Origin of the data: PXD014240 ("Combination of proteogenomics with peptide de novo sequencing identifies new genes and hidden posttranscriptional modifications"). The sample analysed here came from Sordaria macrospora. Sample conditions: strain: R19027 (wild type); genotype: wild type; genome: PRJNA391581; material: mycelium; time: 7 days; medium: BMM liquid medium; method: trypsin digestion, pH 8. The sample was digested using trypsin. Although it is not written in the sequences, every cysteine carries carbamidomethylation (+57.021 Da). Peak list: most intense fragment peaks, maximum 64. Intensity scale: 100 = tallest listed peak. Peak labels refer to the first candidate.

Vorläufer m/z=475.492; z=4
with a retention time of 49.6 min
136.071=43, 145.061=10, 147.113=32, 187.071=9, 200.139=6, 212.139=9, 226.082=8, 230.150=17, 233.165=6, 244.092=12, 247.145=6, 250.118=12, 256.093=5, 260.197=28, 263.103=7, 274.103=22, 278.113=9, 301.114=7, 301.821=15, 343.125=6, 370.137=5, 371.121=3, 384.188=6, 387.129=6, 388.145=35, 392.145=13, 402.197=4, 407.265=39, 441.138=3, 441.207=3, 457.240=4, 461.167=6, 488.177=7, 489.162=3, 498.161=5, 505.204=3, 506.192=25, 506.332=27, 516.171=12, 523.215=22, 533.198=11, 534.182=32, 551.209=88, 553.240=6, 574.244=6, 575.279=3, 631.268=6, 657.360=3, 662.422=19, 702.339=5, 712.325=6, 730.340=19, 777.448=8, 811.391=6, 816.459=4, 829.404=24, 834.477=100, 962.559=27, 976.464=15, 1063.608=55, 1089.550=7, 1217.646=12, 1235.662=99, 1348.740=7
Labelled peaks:
147.113: y_1 +K
260.197: y_2 +L
407.265: y_3 +F
506.332: y_4 +V
662.422: y_6 +GV
777.448: y_7 +D
834.477: y_8 +G
962.559: y_9 +K
1063.608: y_10 +T
1235.662: y_12 +GD
1348.740: y_13 +I
145.061: b_2 +SG
274.103: b_3 +E
388.145: b_4 +N
551.209: b_5 +Y
816.459: y_8-H2O
1217.646: y_12-H2O
256.093: b_3-H2O
370.137: b_4-H2O
371.121: b_4-NH3
533.198: b_5-H2O
534.182: b_5-NH3
553.240: b_11-NH3(2+)
523.215: a_5
187.071: int(GE)
212.139: int(TK-H2O)
226.082: int(EN-H2O)
230.150: int(TK)
244.092: int(EN)
247.145: int(VF)
250.118: int(NY-CO)
278.113: int(NY)
301.114: int(GEN)
402.197: int(GDTK)
Interpretation: SGENYIGDTKGDGVVFLK
Est. probability: 0.99
PTMs: none; Chemical formula: C84H131N21O29; Theoretical neutral mass: 1897.9422 Da; Explained intensity: 74%; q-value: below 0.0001; Source protein: Uncharacterized protein (SMACR_05066, A0A8S8ZZA4); Position in protein: 63-80; Species: Sordaria macrospora; Measured neutral mass: 1897.939 Da; Order not shown by the fragments: S1-G2, G7-D8, G13-V14